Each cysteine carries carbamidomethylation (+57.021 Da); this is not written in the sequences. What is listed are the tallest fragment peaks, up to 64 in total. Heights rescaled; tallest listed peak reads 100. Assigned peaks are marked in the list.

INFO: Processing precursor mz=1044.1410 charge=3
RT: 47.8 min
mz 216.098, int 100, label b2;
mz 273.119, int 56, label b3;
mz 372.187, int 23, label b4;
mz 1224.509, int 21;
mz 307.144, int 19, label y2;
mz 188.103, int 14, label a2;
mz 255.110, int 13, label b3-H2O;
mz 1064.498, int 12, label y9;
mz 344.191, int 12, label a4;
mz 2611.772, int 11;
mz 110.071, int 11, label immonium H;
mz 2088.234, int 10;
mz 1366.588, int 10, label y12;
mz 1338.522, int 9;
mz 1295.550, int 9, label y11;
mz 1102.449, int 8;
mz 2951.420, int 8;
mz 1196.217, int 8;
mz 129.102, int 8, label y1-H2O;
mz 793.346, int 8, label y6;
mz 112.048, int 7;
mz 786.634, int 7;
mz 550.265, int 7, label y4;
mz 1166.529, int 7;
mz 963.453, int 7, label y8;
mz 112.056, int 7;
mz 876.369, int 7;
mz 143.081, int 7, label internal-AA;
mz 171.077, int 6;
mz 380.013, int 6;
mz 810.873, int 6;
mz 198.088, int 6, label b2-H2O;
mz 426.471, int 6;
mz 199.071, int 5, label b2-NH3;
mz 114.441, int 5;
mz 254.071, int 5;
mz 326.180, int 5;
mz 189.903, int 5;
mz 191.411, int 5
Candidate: NTGVIGSSVIHCFDYNAACTGLNEKDCK (highly likely)
Matched intensity: 67%
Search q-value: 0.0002
Measured neutral mass: 3129.401 Da

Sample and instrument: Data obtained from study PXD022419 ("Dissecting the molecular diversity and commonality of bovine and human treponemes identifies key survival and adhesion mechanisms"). Sample details: organism: Treponema pedis; material: cell pellet. Enzyme: trypsin. Instrument used: Q Exactive.